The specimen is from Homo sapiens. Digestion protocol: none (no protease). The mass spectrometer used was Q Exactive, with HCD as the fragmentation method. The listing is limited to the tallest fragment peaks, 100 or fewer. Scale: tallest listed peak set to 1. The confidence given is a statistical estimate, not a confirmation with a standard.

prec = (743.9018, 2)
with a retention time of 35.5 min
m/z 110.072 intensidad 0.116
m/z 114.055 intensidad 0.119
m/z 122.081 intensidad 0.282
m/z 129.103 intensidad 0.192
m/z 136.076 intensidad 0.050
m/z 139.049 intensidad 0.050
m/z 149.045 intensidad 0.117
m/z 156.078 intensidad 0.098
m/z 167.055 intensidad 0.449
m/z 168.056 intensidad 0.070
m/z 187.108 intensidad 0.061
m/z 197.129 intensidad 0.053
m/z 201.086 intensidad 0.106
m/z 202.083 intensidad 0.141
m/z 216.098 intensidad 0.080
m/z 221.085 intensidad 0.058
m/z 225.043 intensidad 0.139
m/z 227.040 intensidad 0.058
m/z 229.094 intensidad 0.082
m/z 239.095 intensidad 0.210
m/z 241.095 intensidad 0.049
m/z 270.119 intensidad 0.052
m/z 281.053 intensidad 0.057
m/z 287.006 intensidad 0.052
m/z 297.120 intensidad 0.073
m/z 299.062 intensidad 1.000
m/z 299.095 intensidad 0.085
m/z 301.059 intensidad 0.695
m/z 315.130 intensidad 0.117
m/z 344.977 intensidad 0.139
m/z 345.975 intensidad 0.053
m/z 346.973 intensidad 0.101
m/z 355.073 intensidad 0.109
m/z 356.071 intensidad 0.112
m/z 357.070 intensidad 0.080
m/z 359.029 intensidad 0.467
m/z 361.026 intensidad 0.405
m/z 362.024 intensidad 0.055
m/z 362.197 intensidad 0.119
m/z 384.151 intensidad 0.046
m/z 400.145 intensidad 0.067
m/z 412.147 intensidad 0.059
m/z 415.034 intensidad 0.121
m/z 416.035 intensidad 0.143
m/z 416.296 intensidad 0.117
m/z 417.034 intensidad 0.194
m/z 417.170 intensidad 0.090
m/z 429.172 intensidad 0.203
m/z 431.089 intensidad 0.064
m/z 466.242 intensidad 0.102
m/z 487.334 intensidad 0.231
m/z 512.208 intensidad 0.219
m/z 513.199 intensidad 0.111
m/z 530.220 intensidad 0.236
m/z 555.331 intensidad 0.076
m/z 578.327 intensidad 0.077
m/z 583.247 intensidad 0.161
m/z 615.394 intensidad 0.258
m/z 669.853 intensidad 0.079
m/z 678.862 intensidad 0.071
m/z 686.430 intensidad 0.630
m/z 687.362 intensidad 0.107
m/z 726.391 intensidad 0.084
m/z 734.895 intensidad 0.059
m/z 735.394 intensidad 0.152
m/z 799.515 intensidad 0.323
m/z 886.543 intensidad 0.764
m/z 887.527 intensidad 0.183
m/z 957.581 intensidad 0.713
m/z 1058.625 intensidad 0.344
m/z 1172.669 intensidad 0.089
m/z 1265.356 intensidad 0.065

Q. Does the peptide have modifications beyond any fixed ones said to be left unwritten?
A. Reportable modification: yes; acetylation on the N-terminus.

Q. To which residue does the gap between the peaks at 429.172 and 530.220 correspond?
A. The residue matching the gap of 101.048 is threonine (T), residue mass 101.048.

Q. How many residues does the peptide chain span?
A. The peptide is 14 residues long.

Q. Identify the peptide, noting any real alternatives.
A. [+42.0106]-ASNNTASIAQARKL (prob. 0.99)

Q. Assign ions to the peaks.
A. y_8 = 886.54, y_9 = 957.58, y_6 = 686.43, y_10 = 1058.63, y_7 = 799.52, y_5 = 615.39, b_5 = 530.22, y_4 = 487.33, b_5-H2O = 512.21, b_4 = 429.17, b_6-H2O = 583.25, precursor-NH3(2+) = 735.39, int SN = 202.08, b_1 = 114.06, y_3 = 416.30, b_3 = 315.13, b_5-NH3 = 513.20, b_2 = 201.09, int SNNT = 417.17, y_11 = 1172.67, int NN = 229.09, int NT = 216.10, y_11-NH3(2+) = 578.33, b_3-H2O = 297.12, y_13-NH3(2+) = 678.86, precursor-H2O(2+) = 734.90, b_4-NH3 = 412.15

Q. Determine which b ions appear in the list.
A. b1, b2, b3, b4 and b5.